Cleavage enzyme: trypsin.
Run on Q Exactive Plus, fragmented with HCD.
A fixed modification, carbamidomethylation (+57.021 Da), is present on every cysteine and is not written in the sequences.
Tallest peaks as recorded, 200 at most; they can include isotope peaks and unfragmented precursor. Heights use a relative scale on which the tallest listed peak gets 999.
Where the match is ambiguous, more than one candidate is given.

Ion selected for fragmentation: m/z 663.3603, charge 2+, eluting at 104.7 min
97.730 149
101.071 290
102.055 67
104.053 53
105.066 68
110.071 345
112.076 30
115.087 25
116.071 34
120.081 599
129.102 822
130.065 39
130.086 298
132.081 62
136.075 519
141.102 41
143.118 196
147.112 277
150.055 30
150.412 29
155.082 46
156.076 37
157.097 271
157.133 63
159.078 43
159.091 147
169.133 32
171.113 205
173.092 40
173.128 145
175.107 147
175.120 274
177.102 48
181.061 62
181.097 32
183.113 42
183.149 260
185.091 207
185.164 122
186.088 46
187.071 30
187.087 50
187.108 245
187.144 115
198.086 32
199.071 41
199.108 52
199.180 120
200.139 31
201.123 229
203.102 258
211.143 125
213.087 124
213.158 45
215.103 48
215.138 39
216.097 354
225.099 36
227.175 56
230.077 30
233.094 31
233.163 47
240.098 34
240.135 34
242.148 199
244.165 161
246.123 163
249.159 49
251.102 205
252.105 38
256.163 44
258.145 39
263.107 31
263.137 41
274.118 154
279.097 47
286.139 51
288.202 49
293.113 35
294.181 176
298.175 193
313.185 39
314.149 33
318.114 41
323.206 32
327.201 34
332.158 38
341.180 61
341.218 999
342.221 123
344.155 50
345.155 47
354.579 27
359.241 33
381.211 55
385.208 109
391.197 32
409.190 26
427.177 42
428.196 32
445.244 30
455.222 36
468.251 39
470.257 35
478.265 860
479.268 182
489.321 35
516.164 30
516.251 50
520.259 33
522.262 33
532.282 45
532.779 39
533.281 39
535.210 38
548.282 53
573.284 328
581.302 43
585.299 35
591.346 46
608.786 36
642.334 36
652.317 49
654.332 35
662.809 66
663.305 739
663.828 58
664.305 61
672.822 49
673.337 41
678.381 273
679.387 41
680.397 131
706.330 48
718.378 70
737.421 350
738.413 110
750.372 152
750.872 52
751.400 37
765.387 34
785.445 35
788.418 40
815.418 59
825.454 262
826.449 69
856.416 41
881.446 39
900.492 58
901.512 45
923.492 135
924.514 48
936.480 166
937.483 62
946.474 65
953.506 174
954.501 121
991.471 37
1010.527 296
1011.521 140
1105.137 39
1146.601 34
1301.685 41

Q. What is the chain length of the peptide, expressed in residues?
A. The peptide is 12 residues long.

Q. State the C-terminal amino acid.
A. It is lysine (K).

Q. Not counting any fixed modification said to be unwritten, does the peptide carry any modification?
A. No reportable modification.

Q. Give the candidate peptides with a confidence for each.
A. TTISWGPLEPPK (confidence 99%)

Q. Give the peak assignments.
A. 102.055 imm(E); 129.102 y1-18; 130.086 y1-17; 147.112 y1; 159.091 imm(W); 175.107 a2; 185.091 b2-18; 203.102 b2; 244.165 y2; 298.175 b3-18; 323.206 y3-18; 341.218 y3; 342.221 y3 iso1; 385.208 b4-18; 470.257 y4; 680.397 y6; 737.421 y7; 923.492 y8; 1010.527 y9

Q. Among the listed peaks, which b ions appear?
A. b2.